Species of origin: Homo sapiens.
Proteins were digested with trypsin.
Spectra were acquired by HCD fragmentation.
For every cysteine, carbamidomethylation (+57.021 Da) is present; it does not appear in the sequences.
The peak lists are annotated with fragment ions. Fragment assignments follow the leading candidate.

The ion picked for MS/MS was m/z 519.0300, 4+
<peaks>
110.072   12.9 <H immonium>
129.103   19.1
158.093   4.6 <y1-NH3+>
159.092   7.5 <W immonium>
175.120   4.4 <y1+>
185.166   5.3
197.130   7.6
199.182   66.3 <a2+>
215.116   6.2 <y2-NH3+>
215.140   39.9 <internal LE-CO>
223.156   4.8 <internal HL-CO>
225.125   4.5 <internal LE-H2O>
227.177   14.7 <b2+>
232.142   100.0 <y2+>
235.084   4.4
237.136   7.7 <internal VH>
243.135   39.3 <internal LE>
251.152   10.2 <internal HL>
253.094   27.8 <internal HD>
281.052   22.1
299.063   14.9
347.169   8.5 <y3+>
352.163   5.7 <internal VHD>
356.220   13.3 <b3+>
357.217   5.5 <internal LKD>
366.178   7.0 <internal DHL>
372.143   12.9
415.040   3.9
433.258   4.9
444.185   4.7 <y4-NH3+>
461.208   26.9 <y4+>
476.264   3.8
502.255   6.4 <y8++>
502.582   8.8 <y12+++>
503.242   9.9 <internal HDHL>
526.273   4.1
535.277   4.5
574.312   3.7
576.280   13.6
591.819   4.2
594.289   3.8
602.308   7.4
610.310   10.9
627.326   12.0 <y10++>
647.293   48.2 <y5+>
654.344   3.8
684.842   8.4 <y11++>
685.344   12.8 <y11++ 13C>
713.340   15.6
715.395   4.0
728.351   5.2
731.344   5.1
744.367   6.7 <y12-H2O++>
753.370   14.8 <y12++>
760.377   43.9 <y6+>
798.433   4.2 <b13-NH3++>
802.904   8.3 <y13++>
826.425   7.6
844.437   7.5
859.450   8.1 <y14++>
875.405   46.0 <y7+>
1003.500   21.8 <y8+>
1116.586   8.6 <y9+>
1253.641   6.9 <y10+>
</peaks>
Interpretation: ILELVHDHLKDLWNDGR (firm)
Modified residues: none
Theoretical neutral mass: 2072.0803 Da
Mass error: +5.1 ppm
Intensity explained: 78%
Bonds covered: 15 of 16
From protein: Signal transducer and activator of transcription 2 (STAT2, P52630)
Residues: 560-576
Organism: Homo sapiens
Neutral mass: 2072.091 Da